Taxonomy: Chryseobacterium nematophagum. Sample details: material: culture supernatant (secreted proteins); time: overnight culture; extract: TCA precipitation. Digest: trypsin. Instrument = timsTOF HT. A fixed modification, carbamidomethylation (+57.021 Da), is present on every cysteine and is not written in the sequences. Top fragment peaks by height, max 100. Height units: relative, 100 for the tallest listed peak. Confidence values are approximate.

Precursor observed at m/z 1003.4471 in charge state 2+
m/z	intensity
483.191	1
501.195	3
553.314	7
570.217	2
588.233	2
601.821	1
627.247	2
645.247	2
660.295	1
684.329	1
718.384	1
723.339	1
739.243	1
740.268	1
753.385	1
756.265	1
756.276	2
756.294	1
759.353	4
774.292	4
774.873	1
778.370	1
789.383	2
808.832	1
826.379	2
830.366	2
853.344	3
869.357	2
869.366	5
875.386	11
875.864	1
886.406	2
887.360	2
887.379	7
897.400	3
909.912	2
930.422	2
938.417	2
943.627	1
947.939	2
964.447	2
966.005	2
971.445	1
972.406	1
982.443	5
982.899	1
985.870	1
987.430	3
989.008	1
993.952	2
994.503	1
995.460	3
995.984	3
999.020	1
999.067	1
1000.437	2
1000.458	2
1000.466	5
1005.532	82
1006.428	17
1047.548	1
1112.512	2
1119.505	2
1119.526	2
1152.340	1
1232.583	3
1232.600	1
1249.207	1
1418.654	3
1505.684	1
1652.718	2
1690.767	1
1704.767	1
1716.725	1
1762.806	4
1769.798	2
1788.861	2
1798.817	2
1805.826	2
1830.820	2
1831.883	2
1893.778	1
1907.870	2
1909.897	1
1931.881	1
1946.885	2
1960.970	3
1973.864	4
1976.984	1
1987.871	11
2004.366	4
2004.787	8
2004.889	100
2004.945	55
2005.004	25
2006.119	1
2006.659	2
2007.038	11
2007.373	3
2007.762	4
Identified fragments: 875.386 y7, 1006.428 y8 +M, 1119.505 y9 +I, 1232.600 y10 +L, 1418.654 y12 +GE, 1505.684 y13 +S, 1762.806 y15 +QE, 501.195 b4, 588.233 b5 +S, 645.247 b6 +G, 774.292 b7 +E, 887.379 b8 +L, 1000.458 b9 +I, 930.422 y16-NH3^2, 483.191 b4-H2O, 570.217 b5-H2O, 627.247 b6-H2O, 756.276 b7-H2O, 869.366 b8-H2O, 982.443 b9-H2O
Candidates:
* ENQESGELIMDNNDLER (confidence 99%)
Mods: none; Chemical formula: C79H128N24O35S; Monoisotopic mass: 2004.8695 Da; Share of listed intensity explained: 15%; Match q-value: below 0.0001; Source protein: Large ribosomal subunit assembly factor BipA (typA, A0A3M7TIZ1); Residues: 33-49; Protein's organism: Chryseobacterium nematophagum; Observed mass: 2004.880 Da; Order not fixed by the main ion series: E1-N2, Q3-E4, D11-R17